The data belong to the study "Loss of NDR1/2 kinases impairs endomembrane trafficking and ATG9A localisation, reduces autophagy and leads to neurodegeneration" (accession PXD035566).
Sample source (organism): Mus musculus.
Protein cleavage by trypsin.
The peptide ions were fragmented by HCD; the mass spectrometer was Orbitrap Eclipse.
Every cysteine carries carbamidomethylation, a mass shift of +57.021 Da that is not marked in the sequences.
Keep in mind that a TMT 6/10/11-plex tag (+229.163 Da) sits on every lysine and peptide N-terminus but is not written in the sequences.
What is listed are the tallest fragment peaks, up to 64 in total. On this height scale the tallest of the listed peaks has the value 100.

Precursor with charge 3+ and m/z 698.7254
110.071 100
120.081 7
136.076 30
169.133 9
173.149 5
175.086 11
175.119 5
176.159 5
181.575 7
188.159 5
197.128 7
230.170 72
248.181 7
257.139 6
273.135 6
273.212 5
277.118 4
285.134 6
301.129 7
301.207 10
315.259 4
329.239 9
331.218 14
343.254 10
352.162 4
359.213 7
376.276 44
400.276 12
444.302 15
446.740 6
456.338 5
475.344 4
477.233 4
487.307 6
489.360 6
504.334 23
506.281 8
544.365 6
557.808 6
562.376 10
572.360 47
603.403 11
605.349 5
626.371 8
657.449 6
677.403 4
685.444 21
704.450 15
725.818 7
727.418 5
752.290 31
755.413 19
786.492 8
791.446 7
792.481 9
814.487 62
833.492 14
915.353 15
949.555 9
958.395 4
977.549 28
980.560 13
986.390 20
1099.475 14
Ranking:
* TLQIEYHFETVQK (prob. 99%)
Modifications: only the fixed ones; Molecular formula: C91[13C]8H154N20[15N]2O27; Calculated monoisotopic mass: 2093.1563 Da; Precursor error: -0.9 ppm; Explained intensity: 66%; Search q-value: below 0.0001; Protein: Copine-1 (Cpne1, Q8C166); Organism: Mus musculus; Neutral mass: 2093.154 Da; Stretches of unproven order: none
Explained peaks: H immonium = 110.071; cleaved tag = 230.170; b5 = 814.487; b3 = 572.360; y1 = 376.276; Y immonium = 136.076; b6 = 977.549; y2 = 504.334; b4 = 685.444; b2 = 444.302; y4 = 704.450; y5 = 833.492; b1 = 331.218; y6 = 980.560; y3 = 603.403; a6 = 949.555; a5 = 786.492; internal-YH = 301.129; F immonium = 120.081; internal-HF = 285.134; a4 = 657.449; internal-HF-CO = 257.139; y2-NH3 = 487.307; a3 = 544.365; b7++ = 557.808; internal-YH-CO = 273.135; internal-FE = 277.118; internal-FETV = 477.233